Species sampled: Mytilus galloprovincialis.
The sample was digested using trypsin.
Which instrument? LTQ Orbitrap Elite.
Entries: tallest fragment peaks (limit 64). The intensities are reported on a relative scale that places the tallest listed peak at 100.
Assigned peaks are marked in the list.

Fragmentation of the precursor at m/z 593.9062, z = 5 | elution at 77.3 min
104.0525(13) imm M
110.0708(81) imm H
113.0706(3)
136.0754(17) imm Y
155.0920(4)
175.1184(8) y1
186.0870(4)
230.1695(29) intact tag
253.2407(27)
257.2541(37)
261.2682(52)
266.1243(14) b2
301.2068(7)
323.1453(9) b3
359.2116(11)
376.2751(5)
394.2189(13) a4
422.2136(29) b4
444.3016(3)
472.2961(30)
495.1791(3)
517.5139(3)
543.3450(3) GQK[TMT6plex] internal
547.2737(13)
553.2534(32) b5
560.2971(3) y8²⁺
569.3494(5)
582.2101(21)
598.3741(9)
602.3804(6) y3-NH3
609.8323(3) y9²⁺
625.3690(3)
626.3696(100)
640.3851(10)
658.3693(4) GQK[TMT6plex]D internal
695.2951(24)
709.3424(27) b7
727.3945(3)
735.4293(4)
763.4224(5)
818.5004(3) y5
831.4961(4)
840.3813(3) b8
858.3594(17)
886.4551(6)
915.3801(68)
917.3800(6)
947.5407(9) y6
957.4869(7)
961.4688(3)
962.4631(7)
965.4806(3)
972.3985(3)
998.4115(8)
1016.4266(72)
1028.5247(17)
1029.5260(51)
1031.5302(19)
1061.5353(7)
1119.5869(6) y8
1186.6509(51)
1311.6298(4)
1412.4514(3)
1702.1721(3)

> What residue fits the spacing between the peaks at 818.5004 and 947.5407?
The match is glutamate (E): gap 129.0403, residue mass 129.0426.

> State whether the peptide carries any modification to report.
Yes. Mods: a TMT 6/10/11-plex tag on K11 and a TMT 6/10/11-plex tag on K22.

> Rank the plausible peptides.
HQGVMVGMGQK[TMT6plex]DSYVGDEAQSK[TMT6plex]R (0.99)

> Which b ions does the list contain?
b2, b3, b4, b5, b7 and b8.

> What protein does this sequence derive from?
Actin (MGAL_10B092169A, A0A8B6GYR0), residues 41 to 63 (shared; other genes: 11).